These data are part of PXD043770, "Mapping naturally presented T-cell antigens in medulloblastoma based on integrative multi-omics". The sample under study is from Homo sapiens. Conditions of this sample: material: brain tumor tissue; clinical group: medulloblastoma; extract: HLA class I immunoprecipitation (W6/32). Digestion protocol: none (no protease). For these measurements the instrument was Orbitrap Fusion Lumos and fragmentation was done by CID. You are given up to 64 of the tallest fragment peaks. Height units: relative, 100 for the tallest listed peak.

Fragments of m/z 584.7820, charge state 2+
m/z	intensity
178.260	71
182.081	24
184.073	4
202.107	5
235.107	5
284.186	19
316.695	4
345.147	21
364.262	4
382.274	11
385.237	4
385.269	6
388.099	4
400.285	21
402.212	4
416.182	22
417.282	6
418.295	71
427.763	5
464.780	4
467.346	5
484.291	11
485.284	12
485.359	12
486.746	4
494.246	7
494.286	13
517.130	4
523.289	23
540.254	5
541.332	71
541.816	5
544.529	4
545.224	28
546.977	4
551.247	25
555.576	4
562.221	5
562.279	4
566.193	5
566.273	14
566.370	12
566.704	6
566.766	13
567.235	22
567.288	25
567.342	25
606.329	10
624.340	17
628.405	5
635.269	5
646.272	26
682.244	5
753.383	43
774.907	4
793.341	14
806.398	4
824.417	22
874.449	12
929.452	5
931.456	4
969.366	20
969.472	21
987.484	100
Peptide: VYLFTEAYY (confidence 99%)
Chemical formula: C59H77N9O16; Precursor error: +0.5 ppm; Share of listed intensity explained: 37%; Cleavages seen: 6 of 8; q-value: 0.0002; Protein match: Transmembrane protein 161A (TMEM161A, Q9NX61); Location: 116-124; Organism: Homo sapiens; Observed mass: 1167.549 Da; Residues the ladder does not order: V1-L3
Fragment ions:
| m/z | ion |
|---|---|
| 182.081 | y1 |
| 345.147 | y2 |
| 416.182 | y3 |
| 523.289 | b4 |
| 545.224 | y4 |
| 606.329 | b5-H2O |
| 624.340 | b5 |
| 646.272 | y5 |
| 753.383 | b6 |
| 793.341 | y6 |
| 824.417 | b7 |
| 969.472 | b8-H2O |
| 987.484 | b8 |